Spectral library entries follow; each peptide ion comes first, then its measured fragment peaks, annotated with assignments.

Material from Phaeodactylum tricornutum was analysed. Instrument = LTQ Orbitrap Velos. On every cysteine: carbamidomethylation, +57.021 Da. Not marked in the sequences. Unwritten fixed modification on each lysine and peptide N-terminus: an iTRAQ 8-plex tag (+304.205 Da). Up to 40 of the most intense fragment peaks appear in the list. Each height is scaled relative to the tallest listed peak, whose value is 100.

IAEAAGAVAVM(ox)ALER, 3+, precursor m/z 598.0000
1618.182; 11
1058.610; 17 [b9]
1032.552; 30 [y10]
987.571; 17 [b8]
968.557; 11 [y10-CH4SO]
904.493; 32 [y8]
888.507; 100 [b7]
887.507; 10
840.492; 14 [y8-CH4SO]
817.469; 67 [b6]
805.424; 91 [y7]
760.447; 25 [b5]
741.425; 39 [y7-CH4SO]
734.387; 54 [y6]
689.410; 40 [b4]
670.388; 21 [y6-CH4SO]
635.319; 51 [y5]
618.373; 41 [b3]
579.382; 32
571.321; 9 [y5-CH4SO]
561.372; 21
529.808; 10
522.086; 15
494.290; 11
489.333; 11 [b2]
488.282; 21 [y4]
444.757; 22
430.331; 18
418.295; 17 [b1]
409.238; 34
380.727; 24
367.697; 10 [y6++]
345.209; 13
333.930; 15
309.690; 11
304.162; 14 [y2]
175.119; 16 [y1]
143.118; 14
133.086; 11
129.102; 11
Probability correct: 0.99

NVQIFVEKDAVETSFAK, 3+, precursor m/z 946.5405
1962.175; 26
1859.981; 12
1350.287; 11
1349.265; 23
1347.257; 22
1339.765; 12
1310.218; 30
1309.708; 12
1267.205; 100
1258.705; 15
1210.184; 12 [y16++]
1157.656; 14 [y8 isotope]
1156.652; 12 [y8]
1134.645; 14 [b7]
1040.080; 12 [y13++]
1005.600; 18 [b6]
991.061; 16 [b12++]
986.541; 21 [y6]
940.540; 29 [p-H2O+++]
926.535; 22 [b11++]
906.532; 16 [b5]
877.504; 27 [b10++ isotope]
877.009; 17 [b10++]
857.507; 21 [y5]
841.487; 32 [b9++]
783.977; 14 [b8++]
759.464; 32 [b4]
756.458; 20 [y4]
646.380; 44 [b3]
522.352; 16 [y2]
518.321; 25 [b2]
490.329; 13 [a2]
451.314; 34 [y1]
419.254; 41 [b1]
221.194; 31
219.194; 61
203.184; 17
201.183; 66
163.111; 12
145.109; 12
Probability correct: 0.99

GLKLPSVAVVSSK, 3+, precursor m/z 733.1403
1817.772; 12
1177.706; 38 [y9]
1029.161; 16
1026.143; 13
1020.696; 19 [b4]
989.103; 9
947.102; 76
946.604; 9
894.551; 30 [y6]
831.033; 10
823.518; 20 [y5]
787.017; 17 [b10++]
737.480; 69 [b9++]
724.446; 57 [y4]
716.492; 10
687.946; 100 [b8++]
687.446; 14
652.428; 37 [b7++]
643.423; 11 [b7-H2O++]
638.430; 21
625.378; 62 [y3]
602.891; 26 [b6++]
593.891; 10 [b6-H2O++]
538.346; 22 [y2]
510.851; 76 [b4++]
496.855; 15
454.310; 26 [b3++]
451.314; 34 [y1]
305.215; 8 [tag ion]
223.200; 17
221.194; 39
219.194; 62
205.190; 15
203.183; 20
201.183; 53
147.110; 9
145.109; 9
145.100; 10
141.102; 13
141.093; 12
Probability correct: 0.99

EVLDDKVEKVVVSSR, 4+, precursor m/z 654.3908
1962.599; 8
1860.015; 8
1817.738; 11
1046.589; 12
1003.569; 8
876.450; 15 [b5]
864.425; 9
825.812; 7
824.822; 44
823.482; 16
817.812; 19
799.458; 64
799.123; 24
798.459; 9
770.786; 100
770.451; 12
768.937; 7 [b8++]
765.113; 12
761.430; 18 [b4]
727.770; 11 [y14+++]
723.109; 13 [b11+++]
704.416; 9 [b7++]
690.418; 11
657.054; 9 [b9+++]
650.383; 9 [p-NH3++++ isotope]
650.139; 10 [p-NH3++++]
646.388; 10
618.712; 26 [y11+++]
580.369; 34 [y10+++]
547.316; 11 [y5]
539.848; 8 [y7++]
533.321; 10 [b2]
448.250; 7 [y4]
434.254; 15 [b1]
305.212; 7 [tag ion]
221.194; 15
219.194; 29
203.184; 16
201.183; 35
175.118; 9 [y1]
Probability correct: 0.99